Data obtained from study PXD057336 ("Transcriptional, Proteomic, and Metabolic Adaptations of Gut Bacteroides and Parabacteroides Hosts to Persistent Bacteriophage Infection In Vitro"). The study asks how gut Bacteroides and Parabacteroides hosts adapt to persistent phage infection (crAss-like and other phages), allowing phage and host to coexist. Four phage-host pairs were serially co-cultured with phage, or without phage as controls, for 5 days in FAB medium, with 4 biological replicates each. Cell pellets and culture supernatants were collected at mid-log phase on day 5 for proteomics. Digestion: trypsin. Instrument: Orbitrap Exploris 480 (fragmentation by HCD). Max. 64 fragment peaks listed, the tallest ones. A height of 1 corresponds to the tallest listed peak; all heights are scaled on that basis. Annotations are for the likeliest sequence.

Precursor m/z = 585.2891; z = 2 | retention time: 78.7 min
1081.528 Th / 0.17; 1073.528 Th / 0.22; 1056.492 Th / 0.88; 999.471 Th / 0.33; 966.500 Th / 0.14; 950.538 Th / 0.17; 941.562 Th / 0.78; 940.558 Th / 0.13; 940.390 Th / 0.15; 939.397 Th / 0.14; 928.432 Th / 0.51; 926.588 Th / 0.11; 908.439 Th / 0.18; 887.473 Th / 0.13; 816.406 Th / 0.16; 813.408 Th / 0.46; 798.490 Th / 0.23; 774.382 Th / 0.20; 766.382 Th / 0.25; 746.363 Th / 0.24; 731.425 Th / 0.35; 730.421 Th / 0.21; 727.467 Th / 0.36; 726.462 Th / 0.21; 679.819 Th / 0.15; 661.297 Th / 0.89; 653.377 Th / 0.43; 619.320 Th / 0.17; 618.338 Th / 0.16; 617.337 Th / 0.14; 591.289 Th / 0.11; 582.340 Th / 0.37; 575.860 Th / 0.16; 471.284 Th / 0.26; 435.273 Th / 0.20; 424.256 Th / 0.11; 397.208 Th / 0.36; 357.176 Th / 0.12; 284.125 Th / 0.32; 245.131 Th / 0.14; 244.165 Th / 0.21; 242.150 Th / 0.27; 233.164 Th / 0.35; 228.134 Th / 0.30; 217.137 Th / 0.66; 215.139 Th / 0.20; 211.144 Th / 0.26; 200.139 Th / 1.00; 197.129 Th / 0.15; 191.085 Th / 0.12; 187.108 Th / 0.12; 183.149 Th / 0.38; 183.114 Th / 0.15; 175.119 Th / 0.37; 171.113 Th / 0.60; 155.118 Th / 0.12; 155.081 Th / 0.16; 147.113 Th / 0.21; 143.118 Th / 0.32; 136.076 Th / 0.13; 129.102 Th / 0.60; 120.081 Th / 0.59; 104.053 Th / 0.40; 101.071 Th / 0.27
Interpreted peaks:
ion	m/z
y1	175.119
y3	435.273
y4	582.340
y5	653.377
y6	813.408
y7	928.432
y8	999.471
y9	1056.492
b2	171.113
b3	242.150
b4	357.176
a2	143.118
immonium F	120.081
Best candidate: LGADC(cam)AFFIR (90%)
PTMs: carbamidomethylation on C5
Formula: C53H80N14O14S
Calculated monoisotopic mass: 1168.5699 Da
Mass error: -5.4 ppm
Explained intensity: 29%